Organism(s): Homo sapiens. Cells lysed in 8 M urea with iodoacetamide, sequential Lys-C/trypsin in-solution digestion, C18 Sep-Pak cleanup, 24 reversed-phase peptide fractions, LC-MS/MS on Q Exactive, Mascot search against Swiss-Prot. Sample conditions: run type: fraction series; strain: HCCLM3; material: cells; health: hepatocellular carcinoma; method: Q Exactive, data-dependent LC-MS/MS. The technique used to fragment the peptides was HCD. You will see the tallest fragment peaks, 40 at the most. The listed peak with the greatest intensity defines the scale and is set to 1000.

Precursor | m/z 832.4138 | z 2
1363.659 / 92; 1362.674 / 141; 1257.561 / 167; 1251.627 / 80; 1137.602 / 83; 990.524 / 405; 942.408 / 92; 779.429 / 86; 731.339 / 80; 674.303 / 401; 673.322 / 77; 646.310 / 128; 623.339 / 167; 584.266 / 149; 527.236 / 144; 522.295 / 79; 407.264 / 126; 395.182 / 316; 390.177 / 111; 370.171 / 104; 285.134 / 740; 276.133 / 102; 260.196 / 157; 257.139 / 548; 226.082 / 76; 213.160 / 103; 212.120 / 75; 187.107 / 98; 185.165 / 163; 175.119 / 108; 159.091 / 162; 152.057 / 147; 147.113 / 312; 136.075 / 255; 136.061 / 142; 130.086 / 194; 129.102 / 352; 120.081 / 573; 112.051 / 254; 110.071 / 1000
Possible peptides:
1. HFQNFPNGVTDFIK - high, 99%
Mods: none
Elemental formula: C78H110N20O21
Explained intensity: 76%
From protein: Transportin-1 (TNPO1, Q92973)
Species: Homo sapiens
Observed mass: 1662.813 Da
Residues whose order the peaks leave open: H1-F2, P6-N7, G8-V9
Peak assignments: y1 at 147.113, y2 at 260.196, y3 at 407.264, y4 at 522.295, y5 at 623.339, y7 at 779.429, y9 at 990.524, y10 at 1137.602, y11 at 1251.627, b2 at 285.134, b4 at 527.236, b5 at 674.303, b11 at 1257.561, y1-H2O at 129.102, y1-NH3 at 130.086, y12-NH3 at 1362.674, b3-H2O at 395.182, a2 at 257.139, a5 at 646.310, int(FQ) at 276.133, int(FQN) at 390.177, int(PNGVTD) at 584.266, imm(H) at 110.071, imm(F) at 120.081